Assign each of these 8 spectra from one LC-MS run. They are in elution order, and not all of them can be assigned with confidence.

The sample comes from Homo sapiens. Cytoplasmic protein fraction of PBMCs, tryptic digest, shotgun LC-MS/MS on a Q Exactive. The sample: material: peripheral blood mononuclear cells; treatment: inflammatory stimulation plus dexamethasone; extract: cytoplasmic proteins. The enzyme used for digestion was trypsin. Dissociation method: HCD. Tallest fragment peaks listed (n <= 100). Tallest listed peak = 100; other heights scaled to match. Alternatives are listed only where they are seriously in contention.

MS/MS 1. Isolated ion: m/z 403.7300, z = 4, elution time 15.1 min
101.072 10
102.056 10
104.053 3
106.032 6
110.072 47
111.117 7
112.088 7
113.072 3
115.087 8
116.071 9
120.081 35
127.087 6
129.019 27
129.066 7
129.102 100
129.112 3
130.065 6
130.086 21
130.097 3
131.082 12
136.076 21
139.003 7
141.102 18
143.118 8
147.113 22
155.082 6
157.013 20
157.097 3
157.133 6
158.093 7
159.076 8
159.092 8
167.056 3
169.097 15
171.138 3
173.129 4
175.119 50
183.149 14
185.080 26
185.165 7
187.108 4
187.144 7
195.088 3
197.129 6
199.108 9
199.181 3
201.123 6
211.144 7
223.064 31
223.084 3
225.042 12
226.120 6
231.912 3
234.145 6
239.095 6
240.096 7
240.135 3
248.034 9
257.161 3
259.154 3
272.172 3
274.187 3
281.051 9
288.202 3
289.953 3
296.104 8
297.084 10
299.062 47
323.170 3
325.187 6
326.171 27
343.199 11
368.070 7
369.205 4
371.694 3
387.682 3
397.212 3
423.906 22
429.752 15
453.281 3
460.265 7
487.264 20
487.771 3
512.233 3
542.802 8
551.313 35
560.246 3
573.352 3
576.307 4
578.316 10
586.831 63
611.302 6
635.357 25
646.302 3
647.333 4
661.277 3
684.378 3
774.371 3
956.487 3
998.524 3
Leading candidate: KVDPAKDRELWVR 0.99
Labelled peaks: {"y1+": 175.119, "y2+": 274.187, "y3+": 460.265, "y4+": 573.352, "y6++": 429.752, "y7++": 487.264, "y8++": 551.313, "y9++": 586.831, "y10++": 635.357, "y10+++": 423.906, "b3+": 343.199, "y1-NH3+": 158.093, "y2-NH3+": 257.161, "y5-H2O+": 684.378, "y7-NH3+": 956.487, "y8-NH3++": 542.802, "y9-NH3++": 578.316, "b2-NH3+": 211.144, "b3-H2O+": 325.187, "b3-NH3+": 326.171, "Imm-E": 102.056, "Imm-R-NH3": 112.088, "Imm-R": 129.112, "Imm-W": 159.092}

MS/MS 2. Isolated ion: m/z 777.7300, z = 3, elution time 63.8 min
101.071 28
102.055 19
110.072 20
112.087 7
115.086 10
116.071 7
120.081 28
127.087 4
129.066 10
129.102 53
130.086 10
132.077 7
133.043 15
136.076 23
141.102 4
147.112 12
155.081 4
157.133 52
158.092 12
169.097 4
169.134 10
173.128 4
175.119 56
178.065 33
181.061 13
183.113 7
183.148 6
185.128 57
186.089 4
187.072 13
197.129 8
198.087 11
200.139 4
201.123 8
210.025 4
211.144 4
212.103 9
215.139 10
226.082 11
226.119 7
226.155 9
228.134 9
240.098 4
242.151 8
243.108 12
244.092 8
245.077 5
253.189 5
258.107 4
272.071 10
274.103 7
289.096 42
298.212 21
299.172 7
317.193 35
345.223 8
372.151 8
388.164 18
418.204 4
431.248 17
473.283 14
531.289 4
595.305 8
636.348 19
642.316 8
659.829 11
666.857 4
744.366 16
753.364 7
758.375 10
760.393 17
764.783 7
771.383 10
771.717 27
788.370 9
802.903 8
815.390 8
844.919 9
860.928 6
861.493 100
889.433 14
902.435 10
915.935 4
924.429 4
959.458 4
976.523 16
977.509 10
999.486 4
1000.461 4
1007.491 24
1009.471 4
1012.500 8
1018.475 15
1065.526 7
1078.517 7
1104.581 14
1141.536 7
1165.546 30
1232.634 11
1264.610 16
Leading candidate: ALLANQDSGEVQQDPKYQGLR selected as M+1 0.80
Labelled peaks: {"y1+": 175.119, "y3+": 345.223, "y4+": 473.283, "y5+": 636.348, "y7+": 861.493, "y7++": 431.248, "y8+": 976.523, "y9+": 1104.581, "y10+": 1232.634, "y14++": 802.903, "b2+": 185.128, "b3+": 298.212, "b10+": 999.486, "b20++": 1078.517, "y1-NH3+": 158.092, "y16-NH3++": 915.935, "a2+": 157.133, "precursor-H2O+++": 771.383, "precursor-NH3+++": 771.717, "internal-SGE": 274.103, "internal-LAN": 299.172, "internal-QQD": 372.151, "Imm-Q": 101.071, "Imm-E": 102.055, "Imm-R-NH3": 112.087, "Imm-Y": 136.076}

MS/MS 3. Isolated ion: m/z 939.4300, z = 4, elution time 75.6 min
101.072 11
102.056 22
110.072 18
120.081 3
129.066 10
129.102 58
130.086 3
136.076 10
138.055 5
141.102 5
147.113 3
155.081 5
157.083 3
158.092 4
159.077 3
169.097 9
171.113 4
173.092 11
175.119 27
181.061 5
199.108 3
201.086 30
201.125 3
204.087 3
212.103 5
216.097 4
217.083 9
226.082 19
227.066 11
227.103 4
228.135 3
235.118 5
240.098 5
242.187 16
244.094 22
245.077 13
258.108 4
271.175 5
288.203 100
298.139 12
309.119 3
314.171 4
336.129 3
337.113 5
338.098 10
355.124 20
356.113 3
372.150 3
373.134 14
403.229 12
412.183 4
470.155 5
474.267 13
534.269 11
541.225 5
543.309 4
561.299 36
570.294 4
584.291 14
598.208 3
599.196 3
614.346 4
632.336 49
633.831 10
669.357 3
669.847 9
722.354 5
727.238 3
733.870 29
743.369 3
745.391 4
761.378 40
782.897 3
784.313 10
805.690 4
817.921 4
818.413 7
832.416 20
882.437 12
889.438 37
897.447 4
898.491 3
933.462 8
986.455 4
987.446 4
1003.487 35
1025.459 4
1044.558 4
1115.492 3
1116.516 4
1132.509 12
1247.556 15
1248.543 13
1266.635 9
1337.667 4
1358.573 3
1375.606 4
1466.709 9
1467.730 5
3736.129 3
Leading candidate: AELKTAMSTPHVAEPAENEQDEQDENGAEASADLR selected as M+1 0.90
Labelled peaks: {"y1+": 175.119, "y2+": 288.203, "y3+": 403.229, "y4+": 474.267, "y5+": 561.299, "y6+": 632.336, "y7+": 761.378, "y9+": 889.438, "y10+": 1003.487, "y11+": 1132.509, "y12+": 1247.556, "y13+": 1375.606, "b2+": 201.086, "b3+": 314.171, "b5+": 543.309, "b6+": 614.346, "b7+": 745.391, "b8+": 832.416, "b9+": 933.462, "b11++": 584.291, "b12+": 1266.635, "b12++": 633.831, "b13+": 1337.667, "b13++": 669.357, "b14+": 1466.709, "b14++": 733.870, "b16++": 817.921, "b17++": 882.437, "y1-NH3+": 158.092, "y2-NH3+": 271.175, "y7-H2O+": 743.369, "y10-NH3+": 986.455, "y11-NH3+": 1115.492, "y13-NH3+": 1358.573, "b21-H2O++": 1116.516, "a2+": 173.092, "internal-GA": 129.066, "internal-PA-CO": 141.102, "internal-AS": 159.077, "internal-PA": 169.097, "internal-VA": 171.113, "internal-TP": 199.108, "internal-EN-CO": 216.097, "internal-DE-CO": 217.083, "internal-EN-H2O": 226.082, "internal-DE-H2O": 227.066, "internal-EP": 227.103, "internal-PH": 235.118, "internal-EQ-H2O": 240.098, "internal-LK": 242.187, "internal-EN": 244.094, "internal-DE": 245.077, "internal-EQ": 258.108, "internal-AEP": 298.139, "internal-ENE-H2O": 355.124, "internal-NEQ": 372.150, "internal-ENE": 373.134, "internal-PAEN": 412.183, "internal-PHVAE": 534.269, "internal-PAENE": 541.225, "Imm-Q": 101.072, "Imm-E": 102.056, "Imm-H": 110.072}

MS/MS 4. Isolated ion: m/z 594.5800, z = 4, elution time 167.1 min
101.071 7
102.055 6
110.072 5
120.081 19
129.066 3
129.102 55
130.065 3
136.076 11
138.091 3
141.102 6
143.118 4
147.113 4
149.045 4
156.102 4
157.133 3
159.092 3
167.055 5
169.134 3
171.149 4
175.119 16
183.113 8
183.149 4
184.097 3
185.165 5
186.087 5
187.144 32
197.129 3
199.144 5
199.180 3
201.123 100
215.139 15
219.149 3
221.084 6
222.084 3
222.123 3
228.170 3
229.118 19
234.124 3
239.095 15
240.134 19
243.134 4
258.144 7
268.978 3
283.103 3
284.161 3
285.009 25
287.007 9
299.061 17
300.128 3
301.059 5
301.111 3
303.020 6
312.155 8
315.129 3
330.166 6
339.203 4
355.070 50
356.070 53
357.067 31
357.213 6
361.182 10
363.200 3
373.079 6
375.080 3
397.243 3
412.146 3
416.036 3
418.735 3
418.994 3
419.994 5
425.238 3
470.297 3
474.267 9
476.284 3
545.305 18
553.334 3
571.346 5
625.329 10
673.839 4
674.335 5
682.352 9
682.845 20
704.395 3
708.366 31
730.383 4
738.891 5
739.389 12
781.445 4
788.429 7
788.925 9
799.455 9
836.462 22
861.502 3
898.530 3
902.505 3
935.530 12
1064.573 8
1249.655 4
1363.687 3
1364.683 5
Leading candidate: DLTIEKVVIN[+0.9840]GQEVKYALGER 0.55; alternatively DLTIEKVVINGQEVKYALGER selected as M+1 0.35
The extra dalton could be deamidation or an isotope peak.
Labelled peaks, assuming the first: {"y1+": 175.119, "y3+": 361.182, "y4+": 474.267, "y5+": 545.305, "y6+": 708.366, "y7+": 836.462, "y7++": 418.735, "y8+": 935.530, "y9+": 1064.573, "y11+": 1249.655, "y11++": 625.329, "y12+": 1364.683, "y12++": 682.845, "y13++": 739.389, "y14++": 788.925, "y16++": 902.505, "b2+": 229.118, "b3+": 330.166, "b7+": 799.455, "b8+": 898.530, "y12-H2O++": 673.839, "y12-NH3++": 674.335, "y13-H2O++": 730.383, "b3-H2O+": 312.155, "b4-H2O+": 425.238, "b7-H2O+": 781.445, "a2+": 201.123, "internal-GQE": 315.129, "internal-EKV-H2O": 339.203, "internal-EKV": 357.213, "internal-KYA": 363.200, "internal-IEKV": 470.297, "internal-KYAL": 476.284, "Imm-Q": 101.071, "Imm-E": 102.055, "Imm-Y": 136.076}

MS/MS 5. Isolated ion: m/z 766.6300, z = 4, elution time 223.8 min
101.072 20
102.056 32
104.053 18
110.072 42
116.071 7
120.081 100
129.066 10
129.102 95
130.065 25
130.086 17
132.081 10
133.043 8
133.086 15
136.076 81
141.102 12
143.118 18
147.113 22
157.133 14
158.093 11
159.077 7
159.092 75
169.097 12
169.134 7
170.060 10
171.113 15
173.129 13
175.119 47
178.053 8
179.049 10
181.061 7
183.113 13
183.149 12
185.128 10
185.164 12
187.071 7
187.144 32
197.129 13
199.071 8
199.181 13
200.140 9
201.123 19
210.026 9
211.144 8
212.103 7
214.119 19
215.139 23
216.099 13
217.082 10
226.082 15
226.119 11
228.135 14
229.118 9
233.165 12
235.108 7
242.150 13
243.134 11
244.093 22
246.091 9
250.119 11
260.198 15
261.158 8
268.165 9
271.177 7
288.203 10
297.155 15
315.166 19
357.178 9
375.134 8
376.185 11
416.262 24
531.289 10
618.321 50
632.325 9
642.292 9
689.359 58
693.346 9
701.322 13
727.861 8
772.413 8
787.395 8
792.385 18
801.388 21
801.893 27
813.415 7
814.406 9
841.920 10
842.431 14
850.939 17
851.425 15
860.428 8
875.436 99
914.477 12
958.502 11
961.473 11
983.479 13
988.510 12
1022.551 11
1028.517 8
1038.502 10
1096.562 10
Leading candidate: VNTLSKELHSEFSEVMNEIWASDQIR selected as M+1 0.90
Labelled peaks: {"y1+": 175.119, "y2+": 288.203, "y3+": 416.262, "y4+": 531.289, "y5+": 618.321, "y6+": 689.359, "y7+": 875.436, "b2+": 214.119, "b3+": 315.166, "b7+": 772.413, "b14++": 801.388, "y1-NH3+": 158.093, "y2-NH3+": 271.177, "b3-H2O+": 297.155, "b13-H2O++": 727.861, "b14-H2O++": 792.385, "b15-H2O++": 841.920, "internal-AS": 159.077, "internal-LS-CO": 173.129, "internal-LS-H2O": 183.113, "internal-TL-CO": 187.144, "internal-TL-H2O": 197.129, "internal-SE-H2O": 199.071, "internal-LS": 201.123, "internal-TL": 215.139, "internal-NT": 216.099, "internal-SE": 217.082, "internal-NE-H2O": 226.082, "internal-EV": 229.118, "internal-FS": 235.108, "internal-QI": 242.150, "internal-EL": 243.134, "internal-NE": 244.093, "internal-MN": 246.091, "internal-NEI": 357.178, "internal-MNE": 375.134, "Imm-Q": 101.072, "Imm-E": 102.056, "Imm-M": 104.053, "Imm-H": 110.072, "Imm-F": 120.081, "Imm-W": 159.092, "b14++ isotope": 801.893}

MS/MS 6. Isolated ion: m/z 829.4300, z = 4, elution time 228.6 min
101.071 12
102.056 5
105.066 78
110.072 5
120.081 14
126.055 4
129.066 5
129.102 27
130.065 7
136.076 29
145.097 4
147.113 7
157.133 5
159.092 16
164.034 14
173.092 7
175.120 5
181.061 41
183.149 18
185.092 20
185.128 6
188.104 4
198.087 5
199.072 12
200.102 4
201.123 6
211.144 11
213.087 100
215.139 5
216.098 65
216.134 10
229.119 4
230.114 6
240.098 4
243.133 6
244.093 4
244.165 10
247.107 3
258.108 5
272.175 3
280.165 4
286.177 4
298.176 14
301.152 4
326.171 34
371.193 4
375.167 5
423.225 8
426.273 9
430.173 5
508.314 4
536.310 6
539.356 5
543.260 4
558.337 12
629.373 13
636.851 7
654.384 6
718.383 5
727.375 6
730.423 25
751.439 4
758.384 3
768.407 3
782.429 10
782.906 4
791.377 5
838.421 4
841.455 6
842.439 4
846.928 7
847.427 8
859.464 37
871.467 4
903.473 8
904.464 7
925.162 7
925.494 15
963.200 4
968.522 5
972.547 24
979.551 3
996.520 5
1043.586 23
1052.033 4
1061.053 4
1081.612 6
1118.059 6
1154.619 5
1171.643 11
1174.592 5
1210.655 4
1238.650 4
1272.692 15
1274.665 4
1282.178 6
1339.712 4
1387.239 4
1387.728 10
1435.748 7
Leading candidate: SQPDLPISKIDQWLEQYTQAIETAGRTPK selected as M+1 0.90
Labelled peaks: {"y1+": 147.113, "y2+": 244.165, "y5+": 558.337, "y6+": 629.373, "y7+": 730.423, "y8+": 859.464, "y9+": 972.547, "y10+": 1043.586, "y11+": 1171.643, "y12+": 1272.692, "y12++": 636.851, "y13+": 1435.748, "y13++": 718.383, "y15++": 846.928, "y16++": 903.473, "y17++": 996.520, "y19++": 1118.059, "y20++": 1174.592, "y21++": 1238.650, "y22++": 1282.178, "y24++": 1387.239, "y24+++": 925.162, "b2+": 216.098, "b8+": 838.421, "y1-H2O+": 129.102, "y8-H2O+": 841.455, "y8-NH3+": 842.439, "y11-NH3+": 1154.619, "y18-NH3++": 1052.033, "b2-H2O+": 198.087, "b2-NH3+": 199.072, "a2+": 188.104, "internal-TAG": 230.114, "internal-PIS-H2O": 280.165, "internal-PIS": 298.176, "internal-TQA": 301.152, "internal-PDL": 326.171, "internal-LEQ": 371.193, "internal-PDLP": 423.225, "internal-PISK": 426.273, "internal-DQW": 430.173, "internal-PDLPI": 536.310, "internal-PISKI": 539.356, "internal-IDQW": 543.260, "internal-PISKID": 654.384, "Imm-Q": 101.071, "Imm-E": 102.056, "Imm-Y": 136.076, "Imm-W": 159.092, "y15++ isotope": 847.427, "y24+++ isotope": 925.494}

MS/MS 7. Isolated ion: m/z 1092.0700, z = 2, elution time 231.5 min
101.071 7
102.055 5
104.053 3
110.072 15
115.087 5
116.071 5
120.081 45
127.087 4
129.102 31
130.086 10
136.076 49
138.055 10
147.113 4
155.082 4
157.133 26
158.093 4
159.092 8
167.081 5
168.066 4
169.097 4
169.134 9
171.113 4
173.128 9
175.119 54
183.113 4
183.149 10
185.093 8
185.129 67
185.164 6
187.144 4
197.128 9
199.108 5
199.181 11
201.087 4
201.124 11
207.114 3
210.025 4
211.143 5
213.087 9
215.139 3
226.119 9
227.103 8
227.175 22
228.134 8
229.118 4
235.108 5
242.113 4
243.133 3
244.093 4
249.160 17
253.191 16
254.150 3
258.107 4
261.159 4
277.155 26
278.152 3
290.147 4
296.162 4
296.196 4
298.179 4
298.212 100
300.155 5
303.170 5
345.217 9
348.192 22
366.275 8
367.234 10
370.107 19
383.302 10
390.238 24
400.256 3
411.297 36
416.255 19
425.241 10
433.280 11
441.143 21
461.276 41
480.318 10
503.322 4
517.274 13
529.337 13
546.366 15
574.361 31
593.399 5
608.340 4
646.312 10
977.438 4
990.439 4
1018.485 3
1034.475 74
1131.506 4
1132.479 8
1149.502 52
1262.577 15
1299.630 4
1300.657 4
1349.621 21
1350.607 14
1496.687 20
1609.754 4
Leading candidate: AILLYIFSIN[+0.9840]GTTEENLDR 0.99
Labelled peaks: {"y1+": 175.119, "y2+": 290.147, "y4+": 517.274, "y5+": 646.312, "y9+": 1034.475, "y10+": 1149.502, "y11+": 1262.577, "y12+": 1349.621, "y13+": 1496.687, "b2+": 185.129, "b3+": 298.212, "b4+": 411.297, "b5+": 574.361, "y1-NH3+": 158.093, "y10-NH3+": 1132.479, "a2+": 157.133, "a4+": 383.302, "a5+": 546.366, "internal-SI-CO": 173.128, "internal-SI-H2O": 183.113, "internal-IL-CO": 199.181, "internal-SI": 201.124, "internal-FS-CO": 207.114, "internal-IL": 227.175, "internal-NL": 228.134, "internal-IN[+0.9840]": 229.118, "internal-FS": 235.108, "internal-EN": 244.093, "internal-LY-CO": 249.160, "internal-IF": 261.159, "internal-LY": 277.155, "internal-IFS": 348.192, "internal-LLY": 390.238, "internal-IFSI": 461.276, "internal-ILLY": 503.322, "Imm-E": 102.055, "Imm-F": 120.081, "Imm-Y": 136.076}

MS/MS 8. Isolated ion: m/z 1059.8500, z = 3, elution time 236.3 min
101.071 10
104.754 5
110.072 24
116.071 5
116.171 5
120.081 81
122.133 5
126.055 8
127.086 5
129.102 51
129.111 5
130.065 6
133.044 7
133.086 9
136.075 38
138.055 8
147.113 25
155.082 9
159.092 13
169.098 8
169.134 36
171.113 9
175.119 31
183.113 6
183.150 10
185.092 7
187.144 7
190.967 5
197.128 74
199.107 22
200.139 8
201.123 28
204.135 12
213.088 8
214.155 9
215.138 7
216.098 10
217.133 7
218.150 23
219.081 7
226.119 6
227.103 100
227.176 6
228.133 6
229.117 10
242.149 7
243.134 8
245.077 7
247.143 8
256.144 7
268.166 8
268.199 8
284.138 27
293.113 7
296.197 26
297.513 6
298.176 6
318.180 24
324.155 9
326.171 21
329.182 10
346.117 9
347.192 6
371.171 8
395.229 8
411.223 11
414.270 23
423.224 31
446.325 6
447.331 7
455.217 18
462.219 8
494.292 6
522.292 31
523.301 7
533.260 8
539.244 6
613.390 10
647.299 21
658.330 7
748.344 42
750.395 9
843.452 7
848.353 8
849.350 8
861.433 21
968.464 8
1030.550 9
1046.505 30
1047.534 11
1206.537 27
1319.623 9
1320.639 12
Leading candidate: DLPEPVVPWSQYEGFLLC[+57.0215]GQLTNADEAK selected as M+1 0.90
Labelled peaks: {"y1+": 147.113, "y2+": 218.150, "y3+": 347.192, "y4+": 462.219, "y5+": 533.260, "y6+": 647.299, "y6++": 324.155, "y7+": 748.344, "y8+": 861.433, "y10+": 1046.505, "y11+": 1206.537, "y12+": 1319.623, "b2+": 229.117, "b3+": 326.171, "b4+": 455.217, "b7+": 750.395, "y1-H2O+": 129.102, "y2-H2O+": 200.139, "y3-H2O+": 329.182, "a2+": 201.123, "a3+": 298.176, "internal-PVV": 296.197, "internal-GFL": 318.180, "internal-C[+57.0215]GQ": 346.117, "internal-PWS": 371.171, "internal-PEPV": 423.224, "internal-PEPVV": 522.292, "Imm-Q": 101.071, "Imm-F": 120.081, "Imm-C(cam)": 133.044, "Imm-Y": 136.075, "Imm-W": 159.092}